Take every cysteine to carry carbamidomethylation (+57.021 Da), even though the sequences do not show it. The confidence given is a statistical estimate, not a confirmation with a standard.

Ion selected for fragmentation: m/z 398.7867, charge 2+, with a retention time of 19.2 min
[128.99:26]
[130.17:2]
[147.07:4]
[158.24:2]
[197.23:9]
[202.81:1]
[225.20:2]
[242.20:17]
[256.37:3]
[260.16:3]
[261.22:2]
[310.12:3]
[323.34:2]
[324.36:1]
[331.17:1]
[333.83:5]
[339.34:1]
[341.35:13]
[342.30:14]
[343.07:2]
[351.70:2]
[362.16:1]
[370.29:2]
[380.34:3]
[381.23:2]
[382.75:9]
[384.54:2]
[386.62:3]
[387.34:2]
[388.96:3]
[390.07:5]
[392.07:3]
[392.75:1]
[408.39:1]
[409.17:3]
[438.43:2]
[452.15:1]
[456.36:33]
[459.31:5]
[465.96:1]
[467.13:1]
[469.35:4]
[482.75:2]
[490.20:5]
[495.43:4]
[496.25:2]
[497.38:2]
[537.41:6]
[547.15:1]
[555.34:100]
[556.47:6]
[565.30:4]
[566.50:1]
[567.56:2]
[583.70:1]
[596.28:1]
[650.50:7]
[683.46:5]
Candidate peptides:
1) LKVPVIK, near certain
PTMs: none; Molecular formula: C39H73N9O8; Calculated monoisotopic mass: 795.5582 Da; Precursor error: +0.8 ppm; Share of listed intensity explained: 68%; Cleavages seen: 5 of 6; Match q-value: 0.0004; Neutral mass: 795.559 Da
Annotation:
[128.99:26] y1-H2O
[130.17:2] unknown
[147.07:4] y1
[158.24:2] unknown
[197.23:9] unknown
[202.81:1] unknown
[225.20:2] b2-NH3
[242.20:17] b2
[256.37:3] unknown
[260.16:3] y2
[261.22:2] unknown
[310.12:3] unknown
[323.34:2] b3-H2O
[324.36:1] unknown
[331.17:1] unknown
[333.83:5] unknown
[339.34:1] unknown
[341.35:13] b3
[342.30:14] y3-NH3 or y6(2+)
[343.07:2] unknown
[351.70:2] unknown
[362.16:1] unknown
[370.29:2] unknown
[380.34:3] unknown
[381.23:2] unknown
[382.75:9] unknown
[384.54:2] unknown
[386.62:3] unknown
[387.34:2] unknown
[388.96:3] unknown
[390.07:5] unknown
[392.07:3] unknown
[392.75:1] unknown
[408.39:1] unknown
[409.17:3] unknown
[438.43:2] unknown
[452.15:1] unknown
[456.36:33] y4
[459.31:5] unknown
[465.96:1] unknown
[467.13:1] unknown
[469.35:4] unknown
[482.75:2] unknown
[490.20:5] unknown
[495.43:4] unknown
[496.25:2] unknown
[497.38:2] unknown
[537.41:6] b5
[547.15:1] unknown
[555.34:100] y5
[556.47:6] y5 isotope
[565.30:4] unknown
[566.50:1] unknown
[567.56:2] unknown
[583.70:1] unknown
[596.28:1] unknown
[650.50:7] b6
[683.46:5] y6

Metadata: The study covers Acetobacterium wieringae and Anaerotignum neopropionicum DSM 3847. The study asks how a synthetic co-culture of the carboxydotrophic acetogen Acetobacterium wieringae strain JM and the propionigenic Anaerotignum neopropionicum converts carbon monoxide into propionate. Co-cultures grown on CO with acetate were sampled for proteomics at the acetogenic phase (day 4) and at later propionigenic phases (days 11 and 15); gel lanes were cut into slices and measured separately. The sample: strain: Acetobacterium wieringae strain JM + Anaerotignum neopropionicum DSM 3847; material: cell pellet; treatment: carbon monoxide with 20 mM acetate; medium: basal medium with 1 mM formate, 0.1 g/L yeast extract, 20 mM acetate, CO/N2/CO2 (50:30:20) headspace; time: day 4; extract: SDS lysate, in-gel trypsin digest; fraction: gel slice 2. Proteins were cut into peptides with trypsin. Instrument = LTQ Orbitrap; fragmentation = CID. Fragment m/z values are accurate only to about 0.5.